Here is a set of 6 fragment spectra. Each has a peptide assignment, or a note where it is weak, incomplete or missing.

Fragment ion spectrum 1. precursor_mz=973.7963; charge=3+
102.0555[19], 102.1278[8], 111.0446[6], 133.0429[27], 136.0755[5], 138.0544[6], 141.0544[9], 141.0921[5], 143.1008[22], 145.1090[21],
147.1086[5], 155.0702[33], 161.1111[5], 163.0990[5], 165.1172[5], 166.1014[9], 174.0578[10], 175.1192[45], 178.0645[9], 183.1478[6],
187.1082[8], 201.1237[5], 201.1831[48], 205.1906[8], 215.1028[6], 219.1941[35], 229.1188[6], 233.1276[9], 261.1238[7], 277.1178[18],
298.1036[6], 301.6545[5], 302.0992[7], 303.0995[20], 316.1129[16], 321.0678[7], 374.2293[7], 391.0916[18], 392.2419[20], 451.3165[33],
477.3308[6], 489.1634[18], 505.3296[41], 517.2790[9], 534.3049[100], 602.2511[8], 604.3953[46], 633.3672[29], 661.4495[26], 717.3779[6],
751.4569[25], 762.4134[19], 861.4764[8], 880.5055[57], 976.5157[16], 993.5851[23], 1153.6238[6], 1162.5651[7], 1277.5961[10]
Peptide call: [iTRAQ8plex]-SLVFEIC[Carbamidomethyl]C[Carbamidomethyl]NDVDGEDVEVPYVR via the M+1 peak
ID confidence: 80%
Lower-ranked matches: [iTRAQ8plex]-SLVFEIC[Carbamidomethyl]C[Carbamidomethyl]N[Deamidated]DVDGEDVEVPYVR [20%]
Either deamidation, or the instrument picked a heavier isotope.
Fragment annotation, taking the likeliest candidate:
102.0555[19] (Imm-E), 102.1278[8] (?), 111.0446[6] (?), 133.0429[27] (Imm-C(cam)), 136.0755[5] (Imm-Y), 138.0544[6] (?), 141.0544[9] (?), 141.0921[5] (?), 143.1008[22] (?), 145.1090[21] (?),
147.1086[5] (?), 155.0702[33] (?), 161.1111[5] (?), 163.0990[5] (?), 165.1172[5] (?), 166.1014[9] (?), 174.0578[10] (?), 175.1192[45] (y1), 178.0645[9] (?), 183.1478[6] (?),
187.1082[8] (int(DV-CO)), 201.1237[5] (int(VE-CO)), 201.1831[48] (?), 205.1906[8] (?), 215.1028[6] (int(DV)), 219.1941[35] (?), 229.1188[6] (int(VE)), 233.1276[9] (int(PY-CO)), 261.1238[7] (int(PY)), 277.1178[18] (int(FE)),
298.1036[6] (?), 301.6545[5] (?), 302.0992[7] (int(DGE)), 303.0995[20] (?), 316.1129[16] (?), 321.0678[7] (int(C[Carbamidomethyl]C[Carbamidomethyl])), 374.2293[7] (?), 391.0916[18] (?), 392.2419[20] (b1), 451.3165[33] (?),
477.3308[6] (a2), 489.1634[18] (?), 505.3296[41] (b2), 517.2790[9] (y4-NH3), 534.3049[100] (y4), 602.2511[8] (?), 604.3953[46] (b3), 633.3672[29] (y5), 661.4495[26] (?), 717.3779[6] (?),
751.4569[25] (b4), 762.4134[19] (y6), 861.4764[8] (y7), 880.5055[57] (b5), 976.5157[16] (y8), 993.5851[23] (b6), 1153.6238[6] (b7), 1162.5651[7] (y10), 1277.5961[10] (y11)

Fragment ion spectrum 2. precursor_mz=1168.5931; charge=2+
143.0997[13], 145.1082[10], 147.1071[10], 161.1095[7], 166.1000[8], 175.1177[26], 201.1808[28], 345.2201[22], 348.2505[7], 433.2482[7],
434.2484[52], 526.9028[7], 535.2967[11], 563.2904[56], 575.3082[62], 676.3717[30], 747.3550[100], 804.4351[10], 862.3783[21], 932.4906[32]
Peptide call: [iTRAQ8plex]-EEIQQVATLSAN[Deamidated]GDTEIGR
ID confidence: 90%
Lower-ranked matches: nothing close
Fragment annotation:
143.0997[13] (?), 145.1082[10] (?), 147.1071[10] (?), 161.1095[7] (?), 166.1000[8] (?), 175.1177[26] (y1), 201.1808[28] (?), 345.2201[22] (y3), 348.2505[7] (?), 433.2482[7] (?),
434.2484[52] (b1), 526.9028[7] (?), 535.2967[11] (a2), 563.2904[56] (b2), 575.3082[62] (y5), 676.3717[30] (b3), 747.3550[100] (y7), 804.4351[10] (b4), 862.3783[21] (y8), 932.4906[32] (b5)

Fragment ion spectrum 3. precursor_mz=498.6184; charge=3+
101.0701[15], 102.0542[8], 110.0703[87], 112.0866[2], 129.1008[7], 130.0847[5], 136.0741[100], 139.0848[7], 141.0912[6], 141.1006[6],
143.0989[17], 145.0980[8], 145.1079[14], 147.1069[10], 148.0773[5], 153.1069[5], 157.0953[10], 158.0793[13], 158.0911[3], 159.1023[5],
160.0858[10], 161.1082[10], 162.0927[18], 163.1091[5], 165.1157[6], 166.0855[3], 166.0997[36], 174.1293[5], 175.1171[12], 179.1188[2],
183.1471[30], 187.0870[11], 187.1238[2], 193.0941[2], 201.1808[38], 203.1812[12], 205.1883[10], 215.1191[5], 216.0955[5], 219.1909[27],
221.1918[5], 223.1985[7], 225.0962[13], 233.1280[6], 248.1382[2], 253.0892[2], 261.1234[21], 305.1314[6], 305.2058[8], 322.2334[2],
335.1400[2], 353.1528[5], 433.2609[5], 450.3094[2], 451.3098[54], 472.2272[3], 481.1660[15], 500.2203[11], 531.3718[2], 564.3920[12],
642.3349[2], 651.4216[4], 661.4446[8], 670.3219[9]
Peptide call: HSQFIGYPIK[iTRAQ8plex]
ID confidence: 99%
Lower-ranked matches: nothing close
Fragment annotation:
101.0701[15] (Imm-Q), 102.0542[8] (?), 110.0703[87] (Imm-H), 112.0866[2] (?), 129.1008[7] (?), 130.0847[5] (?), 136.0741[100] (Imm-Y), 139.0848[7] (?), 141.0912[6] (?), 141.1006[6] (?),
143.0989[17] (?), 145.0980[8] (?), 145.1079[14] (?), 147.1069[10] (?), 148.0773[5] (?), 153.1069[5] (?), 157.0953[10] (?), 158.0793[13] (?), 158.0911[3] (?), 159.1023[5] (?),
160.0858[10] (?), 161.1082[10] (?), 162.0927[18] (?), 163.1091[5] (?), 165.1157[6] (?), 166.0855[3] (?), 166.0997[36] (?), 174.1293[5] (?), 175.1171[12] (?), 179.1188[2] (?),
183.1471[30] (?), 187.0870[11] (?), 187.1238[2] (?), 193.0941[2] (?), 201.1808[38] (?), 203.1812[12] (?), 205.1883[10] (?), 215.1191[5] (?), 216.0955[5] (?), 219.1909[27] (?),
221.1918[5] (?), 223.1985[7] (?), 225.0962[13] (b2), 233.1280[6] (?), 248.1382[2] (?), 253.0892[2] (?), 261.1234[21] (?), 305.1314[6] (?), 305.2058[8] (cleaved tag), 322.2334[2] (?),
335.1400[2] (b3-H2O), 353.1528[5] (b3), 433.2609[5] (?), 450.3094[2] (?), 451.3098[54] (y1), 472.2272[3] (a4), 481.1660[15] (?), 500.2203[11] (b4), 531.3718[2] (?), 564.3920[12] (y2),
642.3349[2] (?), 651.4216[4] (?), 661.4446[8] (y3), 670.3219[9] (b6)

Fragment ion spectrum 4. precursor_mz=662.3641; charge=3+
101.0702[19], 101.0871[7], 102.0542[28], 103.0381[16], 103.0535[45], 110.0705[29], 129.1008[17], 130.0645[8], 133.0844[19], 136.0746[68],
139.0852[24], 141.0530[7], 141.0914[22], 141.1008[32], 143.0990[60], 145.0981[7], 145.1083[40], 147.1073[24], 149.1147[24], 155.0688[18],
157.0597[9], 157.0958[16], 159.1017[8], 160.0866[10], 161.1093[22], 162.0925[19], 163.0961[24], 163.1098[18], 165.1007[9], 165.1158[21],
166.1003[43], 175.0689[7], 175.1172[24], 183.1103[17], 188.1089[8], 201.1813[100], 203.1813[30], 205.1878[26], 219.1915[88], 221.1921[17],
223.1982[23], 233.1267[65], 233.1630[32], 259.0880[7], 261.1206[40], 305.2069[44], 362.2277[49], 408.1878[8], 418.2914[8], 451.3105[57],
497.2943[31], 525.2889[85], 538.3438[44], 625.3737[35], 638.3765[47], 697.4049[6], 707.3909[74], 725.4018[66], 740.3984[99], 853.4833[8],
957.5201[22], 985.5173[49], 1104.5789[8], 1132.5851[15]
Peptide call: [iTRAQ8plex]-GYISPYFIN[Deamidated]SSK[iTRAQ8plex]
ID confidence: 90%
Lower-ranked matches: nothing close
Fragment annotation:
101.0702[19] (?), 101.0871[7] (?), 102.0542[28] (?), 103.0381[16] (?), 103.0535[45] (?), 110.0705[29] (?), 129.1008[17] (?), 130.0645[8] (?), 133.0844[19] (?), 136.0746[68] (Imm-Y),
139.0852[24] (?), 141.0530[7] (?), 141.0914[22] (?), 141.1008[32] (?), 143.0990[60] (?), 145.0981[7] (?), 145.1083[40] (?), 147.1073[24] (?), 149.1147[24] (?), 155.0688[18] (?),
157.0597[9] (?), 157.0958[16] (?), 159.1017[8] (?), 160.0866[10] (?), 161.1093[22] (?), 162.0925[19] (?), 163.0961[24] (?), 163.1098[18] (?), 165.1007[9] (?), 165.1158[21] (?),
166.1003[43] (?), 175.0689[7] (?), 175.1172[24] (?), 183.1103[17] (?), 188.1089[8] (?), 201.1813[100] (?), 203.1813[30] (?), 205.1878[26] (?), 219.1915[88] (?), 221.1921[17] (?),
223.1982[23] (?), 233.1267[65] (?), 233.1630[32] (?), 259.0880[7] (?), 261.1206[40] (?), 305.2069[44] (cleaved tag), 362.2277[49] (b1), 408.1878[8] (int(PYF)), 418.2914[8] (?), 451.3105[57] (y1),
497.2943[31] (a2), 525.2889[85] (b2), 538.3438[44] (y2), 625.3737[35] (y3), 638.3765[47] (b3), 697.4049[6] (a4), 707.3909[74] (b4-H2O), 725.4018[66] (b4), 740.3984[99] (y4), 853.4833[8] (y5),
957.5201[22] (a6), 985.5173[49] (b6), 1104.5789[8] (?), 1132.5851[15] (b7)

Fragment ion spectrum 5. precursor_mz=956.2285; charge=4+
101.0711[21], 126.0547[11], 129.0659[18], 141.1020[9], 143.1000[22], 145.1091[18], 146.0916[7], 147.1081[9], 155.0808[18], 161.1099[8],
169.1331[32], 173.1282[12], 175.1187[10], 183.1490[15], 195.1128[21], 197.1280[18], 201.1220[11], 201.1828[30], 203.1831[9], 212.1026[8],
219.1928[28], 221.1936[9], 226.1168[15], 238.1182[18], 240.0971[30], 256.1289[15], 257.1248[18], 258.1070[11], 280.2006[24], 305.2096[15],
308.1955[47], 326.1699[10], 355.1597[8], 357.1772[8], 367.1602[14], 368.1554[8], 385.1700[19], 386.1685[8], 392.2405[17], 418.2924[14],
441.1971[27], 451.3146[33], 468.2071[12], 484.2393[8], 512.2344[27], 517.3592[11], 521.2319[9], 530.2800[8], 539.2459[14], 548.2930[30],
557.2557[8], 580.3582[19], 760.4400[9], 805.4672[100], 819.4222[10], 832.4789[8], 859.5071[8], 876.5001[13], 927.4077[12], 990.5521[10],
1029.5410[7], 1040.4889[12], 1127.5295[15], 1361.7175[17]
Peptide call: [iTRAQ8plex]-MNLGAK[iTRAQ8plex]LVQDVADNTNES[Phospho]AGDGTTTATVLAR
ID confidence: 35%
Lower-ranked matches: [iTRAQ8plex]-MNLGAK[iTRAQ8plex]LVQDVADNT[Phospho]NESAGDGTTTATVLAR [20%]; none of these [45%]
The doubt is over which residue is modified.
Fragment annotation, taking the likeliest candidate:
101.0711[21] (Imm-Q), 126.0547[11] (?), 129.0659[18] (?), 141.1020[9] (?), 143.1000[22] (?), 145.1091[18] (?), 146.0916[7] (?), 147.1081[9] (?), 155.0808[18] (?), 161.1099[8] (?),
169.1331[32] (?), 173.1282[12] (?), 175.1187[10] (y1), 183.1490[15] (?), 195.1128[21] (?), 197.1280[18] (?), 201.1220[11] (?), 201.1828[30] (?), 203.1831[9] (?), 212.1026[8] (?),
219.1928[28] (?), 221.1936[9] (?), 226.1168[15] (?), 238.1182[18] (?), 240.0971[30] (?), 256.1289[15] (?), 257.1248[18] (?), 258.1070[11] (?), 280.2006[24] (?), 305.2096[15] (?),
308.1955[47] (?), 326.1699[10] (?), 355.1597[8] (?), 357.1772[8] (?), 367.1602[14] (?), 368.1554[8] (?), 385.1700[19] (?), 386.1685[8] (?), 392.2405[17] (?), 418.2924[14] (?),
441.1971[27] (?), 451.3146[33] (?), 468.2071[12] (?), 484.2393[8] (?), 512.2344[27] (?), 517.3592[11] (?), 521.2319[9] (?), 530.2800[8] (?), 539.2459[14] (?), 548.2930[30] (?),
557.2557[8] (?), 580.3582[19] (?), 760.4400[9] (?), 805.4672[100] (?), 819.4222[10] (?), 832.4789[8] (y8), 859.5071[8] (?), 876.5001[13] (?), 927.4077[12] (?), 990.5521[10] (y10),
1029.5410[7] (?), 1040.4889[12] (?), 1127.5295[15] (?), 1361.7175[17] (?)

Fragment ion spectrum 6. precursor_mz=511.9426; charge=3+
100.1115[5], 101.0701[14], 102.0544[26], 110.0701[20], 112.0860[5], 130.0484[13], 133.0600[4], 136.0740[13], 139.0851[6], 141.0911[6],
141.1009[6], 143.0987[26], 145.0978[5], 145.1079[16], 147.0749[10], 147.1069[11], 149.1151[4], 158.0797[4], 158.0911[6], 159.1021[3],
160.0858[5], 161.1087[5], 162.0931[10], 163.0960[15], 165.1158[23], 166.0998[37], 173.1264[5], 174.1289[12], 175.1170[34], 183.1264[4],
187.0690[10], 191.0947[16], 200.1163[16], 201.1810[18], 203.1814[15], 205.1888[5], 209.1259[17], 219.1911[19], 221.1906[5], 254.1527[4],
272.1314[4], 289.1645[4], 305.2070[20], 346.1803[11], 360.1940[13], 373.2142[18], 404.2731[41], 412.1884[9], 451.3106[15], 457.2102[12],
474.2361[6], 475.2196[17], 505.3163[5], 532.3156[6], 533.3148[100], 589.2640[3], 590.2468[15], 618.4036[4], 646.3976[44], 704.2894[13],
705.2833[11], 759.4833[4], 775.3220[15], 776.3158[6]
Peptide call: [iTRAQ8plex]-VEIIAN[Deamidated]DQGNR
ID confidence: 75%
Lower-ranked matches: [iTRAQ8plex]-VEIIANDQ[Deamidated]GNR [20%]
The doubt is over which residue is modified.
Fragment annotation, taking the likeliest candidate:
100.1115[5] (?), 101.0701[14] (Imm-Q), 102.0544[26] (Imm-E), 110.0701[20] (?), 112.0860[5] (Imm-R-NH3), 130.0484[13] (?), 133.0600[4] (?), 136.0740[13] (?), 139.0851[6] (?), 141.0911[6] (?),
141.1009[6] (?), 143.0987[26] (?), 145.0978[5] (?), 145.1079[16] (?), 147.0749[10] (?), 147.1069[11] (?), 149.1151[4] (?), 158.0797[4] (?), 158.0911[6] (y1-NH3), 159.1021[3] (?),
160.0858[5] (?), 161.1087[5] (?), 162.0931[10] (?), 163.0960[15] (?), 165.1158[23] (?), 166.0998[37] (?), 173.1264[5] (?), 174.1289[12] (?), 175.1170[34] (y1), 183.1264[4] (?),
187.0690[10] (?), 191.0947[16] (?), 200.1163[16] (?), 201.1810[18] (?), 203.1814[15] (?), 205.1888[5] (?), 209.1259[17] (?), 219.1911[19] (?), 221.1906[5] (?), 254.1527[4] (?),
272.1314[4] (y2-NH3), 289.1645[4] (y2), 305.2070[20] (cleaved tag), 346.1803[11] (y3), 360.1940[13] (?), 373.2142[18] (?), 404.2731[41] (b1), 412.1884[9] (?), 451.3106[15] (?), 457.2102[12] (y4-NH3),
474.2361[6] (y4), 475.2196[17] (?), 505.3163[5] (a2), 532.3156[6] (?), 533.3148[100] (b2), 589.2640[3] (y5), 590.2468[15] (?), 618.4036[4] (a3), 646.3976[44] (b3), 704.2894[13] (y6),
705.2833[11] (?), 759.4833[4] (b4), 775.3220[15] (y7), 776.3158[6] (?)

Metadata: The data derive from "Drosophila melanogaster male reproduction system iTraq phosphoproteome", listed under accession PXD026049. Organism of origin: Drosophila melanogaster. Sample details: material: male reproductive system (testis, accessory gland, ejaculatory duct, ejaculatory bulb); extract: TiO2 phosphopeptide enrichment; mixed conditions: Wolbachia wMel-infected and uninfected males, 3 replicates each. Proteins were digested with trypsin. The fragmentation method was HCD, and the measurements were made on Q Exactive HF.